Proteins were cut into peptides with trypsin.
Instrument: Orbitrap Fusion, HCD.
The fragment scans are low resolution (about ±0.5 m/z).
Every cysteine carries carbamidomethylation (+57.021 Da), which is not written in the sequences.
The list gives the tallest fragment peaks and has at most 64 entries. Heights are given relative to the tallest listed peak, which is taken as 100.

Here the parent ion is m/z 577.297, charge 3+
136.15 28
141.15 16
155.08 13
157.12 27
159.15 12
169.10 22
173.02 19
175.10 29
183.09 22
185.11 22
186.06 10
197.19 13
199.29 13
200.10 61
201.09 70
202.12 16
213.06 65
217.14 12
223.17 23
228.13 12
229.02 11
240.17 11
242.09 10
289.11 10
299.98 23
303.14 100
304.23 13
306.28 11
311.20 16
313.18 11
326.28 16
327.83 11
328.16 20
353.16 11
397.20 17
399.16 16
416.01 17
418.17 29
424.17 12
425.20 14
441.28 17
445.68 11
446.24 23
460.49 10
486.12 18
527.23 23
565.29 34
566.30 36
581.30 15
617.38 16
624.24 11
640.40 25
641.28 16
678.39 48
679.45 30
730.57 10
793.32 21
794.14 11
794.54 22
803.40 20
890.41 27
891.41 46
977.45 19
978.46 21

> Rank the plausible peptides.
AQAQQILSPDIFDGAR
Posterior probability: 99%

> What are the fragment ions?
y(1)-H2O = 157.12; y(1) = 175.10; b(2)-NH3 = 183.09; b(2) = 200.10; y(2)-H2O = 228.13; y(3) = 303.14; y(7)++ = 397.20; b(4) = 399.16; y(4) = 418.17; y(8)++ = 445.68; b(5) = 527.23; y(5) = 565.29; b(6) = 640.40; y(6) = 678.39; y(13)++ = 730.57; y(7) = 793.32; y(7) iso1 = 794.14; y(8) = 890.41; y(9) = 977.45

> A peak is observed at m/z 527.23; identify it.
At m/z 527.23 the ion is b(5), which denotes the first 5 residues (AQAQQ), charge 1+.

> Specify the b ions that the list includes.
b2, b4, b5 and b6.

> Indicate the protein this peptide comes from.
Mitochondrial import receptor subunit TOM40 (AB1Y20_011038, A0AB34INE8), residues 20 to 35.